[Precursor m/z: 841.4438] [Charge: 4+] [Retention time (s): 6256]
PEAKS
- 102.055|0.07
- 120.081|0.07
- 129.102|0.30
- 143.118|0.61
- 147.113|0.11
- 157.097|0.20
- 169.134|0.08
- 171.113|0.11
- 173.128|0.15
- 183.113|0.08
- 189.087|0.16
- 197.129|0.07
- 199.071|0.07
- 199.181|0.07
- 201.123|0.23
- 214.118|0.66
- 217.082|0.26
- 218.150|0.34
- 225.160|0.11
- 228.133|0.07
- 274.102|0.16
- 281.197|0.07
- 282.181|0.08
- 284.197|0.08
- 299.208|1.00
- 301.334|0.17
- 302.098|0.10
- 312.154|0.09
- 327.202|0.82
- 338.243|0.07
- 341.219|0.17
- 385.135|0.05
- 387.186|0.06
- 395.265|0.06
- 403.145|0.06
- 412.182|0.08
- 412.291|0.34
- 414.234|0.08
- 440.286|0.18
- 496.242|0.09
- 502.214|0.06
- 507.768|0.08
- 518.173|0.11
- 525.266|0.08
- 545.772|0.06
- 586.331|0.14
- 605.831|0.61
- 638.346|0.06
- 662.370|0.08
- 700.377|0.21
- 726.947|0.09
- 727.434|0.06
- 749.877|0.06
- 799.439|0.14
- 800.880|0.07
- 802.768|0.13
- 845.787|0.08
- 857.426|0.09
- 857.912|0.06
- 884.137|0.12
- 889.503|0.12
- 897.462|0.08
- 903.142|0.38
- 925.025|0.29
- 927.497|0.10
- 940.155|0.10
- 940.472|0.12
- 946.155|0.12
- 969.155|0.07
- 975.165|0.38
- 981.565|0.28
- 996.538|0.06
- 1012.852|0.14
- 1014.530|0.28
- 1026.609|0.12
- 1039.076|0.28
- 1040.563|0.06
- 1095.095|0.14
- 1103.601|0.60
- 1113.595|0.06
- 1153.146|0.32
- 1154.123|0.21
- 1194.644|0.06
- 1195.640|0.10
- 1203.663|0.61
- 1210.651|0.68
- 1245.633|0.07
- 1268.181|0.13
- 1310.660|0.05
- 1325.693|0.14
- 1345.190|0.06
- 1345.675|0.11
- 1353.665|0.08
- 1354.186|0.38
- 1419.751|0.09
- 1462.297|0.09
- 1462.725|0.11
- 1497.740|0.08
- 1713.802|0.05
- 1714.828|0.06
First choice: GVGIISEGN(+0.98)ETVEDIAARLNIPVSQVNPRDAK (98%)
Mods: deamidation on N9 | Calculated mass: 3361.7478 Da | Precursor error: -0.5 ppm | Share of listed intensity explained: 80% | Bond coverage: 25 of 31 | Organism: Mus musculus | Measured neutral mass: 3361.746 Da
Fragment assignments:
  102.055 imm(E)
  129.102 a2
  143.118 internal-GI-CO
  147.113 y1
  157.097 b2
  169.134 internal-PV-CO
  171.113 internal-GI
  189.087 internal-SE-CO
  197.129 internal-PV
  199.071 internal-SE-H2O
  201.123 y2-NH3
  214.118 b3
  217.082 internal-SE
  218.150 y2
  228.133 internal-LN
  274.102 internal-SEG
  284.197 internal-GII
  299.208 a4
  302.098 internal-EGN(+0.98)
  327.202 b4
  341.219 internal-LNI
  387.186 internal-ISEG
  403.145 internal-GN(+0.98)ET
  412.291 a5
  414.234 internal-VSQV
  440.286 b5
  507.768 y9++
  586.331 y5
  605.831 y11++
  638.346 b7-H2O
  662.370 y12++
  700.377 y6
  799.439 y7
  802.768 y22+++
  845.787 y23+++
  884.137 y24+++
  889.503 y16++
  903.142 y25+++
  925.025 y17++
  927.497 y8
  946.155 y26+++
  975.165 y27+++
  981.565 y18++
  1012.852 y28+++
  1014.530 y9
  1039.076 y19++
  1095.095 y20-NH3++
  1103.601 y20++
  1113.595 y10
  1153.146 y21++
  1194.644 y22-H2O++
  1203.663 y22++
  1210.651 y11
  1268.181 y23++
  1325.693 y24++
  1345.190 y25-H2O++
  1345.675 y25-NH3++
  1354.186 y25++
  1419.751 y13-H2O

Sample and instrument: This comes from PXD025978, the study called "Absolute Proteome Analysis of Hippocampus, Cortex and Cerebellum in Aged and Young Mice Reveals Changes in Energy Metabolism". The sample was taken from Mus musculus. Experimental condition: strain: C57BL/10J; extract: SDS lysate, MED FASP LysC and trypsin digest. Proteins were cut into peptides with trypsin. MS instrument: Q Exactive HF | fragmentation: HCD.